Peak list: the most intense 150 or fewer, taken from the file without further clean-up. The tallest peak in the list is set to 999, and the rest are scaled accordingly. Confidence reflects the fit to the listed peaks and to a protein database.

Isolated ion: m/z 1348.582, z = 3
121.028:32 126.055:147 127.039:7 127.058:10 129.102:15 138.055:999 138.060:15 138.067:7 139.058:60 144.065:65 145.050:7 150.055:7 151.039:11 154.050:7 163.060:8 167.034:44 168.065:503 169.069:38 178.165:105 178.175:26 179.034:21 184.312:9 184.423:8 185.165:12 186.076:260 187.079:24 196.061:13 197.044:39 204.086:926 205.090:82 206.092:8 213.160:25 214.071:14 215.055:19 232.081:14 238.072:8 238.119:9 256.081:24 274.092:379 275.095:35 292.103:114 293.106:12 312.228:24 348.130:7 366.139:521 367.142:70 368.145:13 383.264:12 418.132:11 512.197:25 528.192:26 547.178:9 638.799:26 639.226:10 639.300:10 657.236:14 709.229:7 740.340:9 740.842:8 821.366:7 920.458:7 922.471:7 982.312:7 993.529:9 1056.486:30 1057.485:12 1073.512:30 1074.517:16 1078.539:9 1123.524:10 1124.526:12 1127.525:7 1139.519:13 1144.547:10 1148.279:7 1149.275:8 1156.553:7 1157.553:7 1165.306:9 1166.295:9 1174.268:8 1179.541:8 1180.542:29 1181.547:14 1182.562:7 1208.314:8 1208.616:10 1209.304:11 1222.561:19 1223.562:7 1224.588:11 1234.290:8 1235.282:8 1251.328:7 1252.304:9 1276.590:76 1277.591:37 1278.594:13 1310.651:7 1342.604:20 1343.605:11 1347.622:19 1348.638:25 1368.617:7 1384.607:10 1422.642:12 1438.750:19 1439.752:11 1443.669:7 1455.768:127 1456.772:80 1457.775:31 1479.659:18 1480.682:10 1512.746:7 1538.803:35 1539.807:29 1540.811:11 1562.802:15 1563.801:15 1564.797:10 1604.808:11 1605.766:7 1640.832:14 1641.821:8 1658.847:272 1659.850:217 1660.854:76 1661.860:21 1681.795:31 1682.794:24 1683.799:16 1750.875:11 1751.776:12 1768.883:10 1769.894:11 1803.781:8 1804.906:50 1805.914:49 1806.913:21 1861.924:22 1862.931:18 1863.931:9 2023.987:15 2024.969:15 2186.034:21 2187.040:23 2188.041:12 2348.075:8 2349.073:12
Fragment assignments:
1073.512: y(10)
1144.547: y(11) +A
213.160: b(2) +VL
312.228: b(3) +V
383.264: b(4) +A
129.102: y(1)-H2O
1056.486: y(10)-NH3
185.165: a(2)
138.055: ox HexNAc fragment
144.065: ox HexNAc fragment
168.065: ox HexNAc-2H2O
186.076: ox HexNAc-H2O
204.086: ox HexNAc
366.139: ox HexHexNAc
512.197: ox HexHexNAcFuc
528.192: ox Hex2HexNAc
1455.768: Y0
1658.847: Y1
1804.906: Y1+Fuc
1861.924: Y2
2023.987: Y3
2186.034: Y4
139.058: ox HexNAc fragment isotope
169.069: ox HexNAc-2H2O isotope
187.079: ox HexNAc-H2O isotope
205.090: ox HexNAc isotope
206.092: ox HexNAc 2nd isotope
367.142: ox HexHexNAc isotope
368.145: ox HexHexNAc 2nd isotope
1057.485: y(10)-NH3 isotope
1074.517: y(10) isotope
1456.772: Y0 isotope
1457.775: Y0 2nd isotope
1659.850: Y1 isotope
1660.854: Y1 2nd isotope
1661.860: Y1 3rd isotope
1805.914: Y1+Fuc isotope
1806.913: Y1+Fuc 2nd isotope
1862.931: Y2 isotope
1863.931: Y2 2nd isotope
2187.040: Y4 isotope
2188.041: Y4 2nd isotope
Proposed sequence: VLVAPPSEEANTTK carrying about 2588 Da of N-glycan of unsettled composition
Assignment confidence: high, 90%
Alternative assignments: none in contention

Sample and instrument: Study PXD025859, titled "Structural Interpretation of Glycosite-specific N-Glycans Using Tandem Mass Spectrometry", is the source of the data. Sample conditions: organism: Mus musculus; material: brain; treatment: untreated; extract: C18 desalting, MAX then HILIC glycopeptide enrichment. Protease used: trypsin. The mass spectrometer used was Orbitrap Fusion Lumos, with HCD as the fragmentation method.